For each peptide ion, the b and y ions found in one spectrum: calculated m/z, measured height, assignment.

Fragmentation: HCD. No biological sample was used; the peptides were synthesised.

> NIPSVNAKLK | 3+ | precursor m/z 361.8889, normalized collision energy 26
147.1128=0.078 [y1]
228.1343=0.112 [b2]
260.1969=0.048 [y2]
287.1896=0.007 [y5^2+]
325.1870=0.002 [b3]
336.7238=0.015 [y6^2+]
380.2398=0.073 [y7^2+]
388.2918=0.027 [y3]
428.7662=1.000 [y8^2+]
459.3289=0.043 [y4]
485.3082=0.003 [y9^2+]
573.3719=0.168 [y5]
672.4403=0.196 [y6]
759.4723=0.386 [y7]
856.5251=0.004 [y8]

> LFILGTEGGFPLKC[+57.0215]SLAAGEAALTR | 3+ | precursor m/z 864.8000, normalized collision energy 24
175.1190=0.038 [y1]
261.1598=0.745 [b2]
276.1666=0.058 [y2]
359.1981=0.004 [y7^2+]
374.2438=0.681 [b3]
389.2507=0.075 [y3]
394.7167=0.013 [y8^2+]
430.2352=0.023 [y9^2+]
460.2878=0.111 [y4]
486.7773=0.014 [y10^2+]
487.3279=0.146 [b4]
531.3250=0.160 [y5]
544.3494=0.055 [b5]
610.3086=0.018 [y12^2+]
645.3970=0.043 [b6]
660.3675=0.120 [y6]
674.3561=0.097 [y13^2+]
687.3950=0.010 [b13^2+]
717.3890=0.716 [y7]
730.8981=0.011 [y14^2+]
767.4103=0.028 [b14^2+]
774.4396=0.054 [b7]
779.4245=0.324 [y15^2+]
788.4261=0.591 [y8]
810.9263=0.081 [b15^2+]
831.4611=0.023 [b8]
852.9587=0.069 [y16^2+]
859.4632=0.788 [y9]
867.4684=0.055 [b16^2+]
881.4694=0.091 [y17^2+]
888.4825=0.037 [b9]
902.9869=0.091 [b17^2+]
909.9802=0.337 [y18^2+]
938.5055=0.055 [b18^2+]
967.0162=0.017 [b19^2+]
972.5472=0.107 [y10]
974.5015=0.188 [y19^2+]
1025.0253=0.225 [y20^2+]
1031.5375=0.028 [b20^2+]
1035.5509=0.114 [b10]
1053.5360=1.000 [y21^2+]
1059.5793=0.070 [y11]
1067.0560=0.011 [b21^2+]
1102.5746=0.034 [b22^2+]
1110.0781=0.580 [y22^2+]
1132.6038=0.023 [b11]
1159.1167=0.009 [b23^2+]
1166.6201=0.288 [y23^2+]
1219.6100=0.061 [y12]
1240.1543=0.019 [y24^2+]
1245.6877=0.038 [b12]
1347.7050=0.010 [y13]
1373.7827=0.008 [b13]
1533.8134=0.005 [b14]
1557.8418=0.010 [y15]
1620.8455=0.010 [b15]
1733.9294=0.008 [b16]
1804.9666=0.003 [b17]

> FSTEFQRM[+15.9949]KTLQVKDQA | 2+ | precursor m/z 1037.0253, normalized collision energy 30
218.1135=0.075 [y2]
235.1077=0.063 [b2]
333.1405=0.087 [y3]
461.2354=1.000 [y4]
465.1980=0.069 [b4]
560.3038=0.420 [y5]
688.3624=0.175 [y6]
731.3958=0.046 [y12^2+]
757.3770=0.142 [b12^2+]
801.4465=0.124 [y7]
806.9113=0.226 [b13^2+]
869.4512=0.074 [y14^2+]
870.9587=0.436 [b14^2+]
902.4942=0.126 [y8]
919.9751=0.330 [y15^2+]
928.4722=0.572 [b15^2+]
992.5015=0.276 [b16^2+]
1171.5564=0.086 [b9]
1272.6041=0.061 [b10]
1385.6882=0.139 [b11]
1513.7468=0.149 [b12]
1612.8152=0.123 [b13]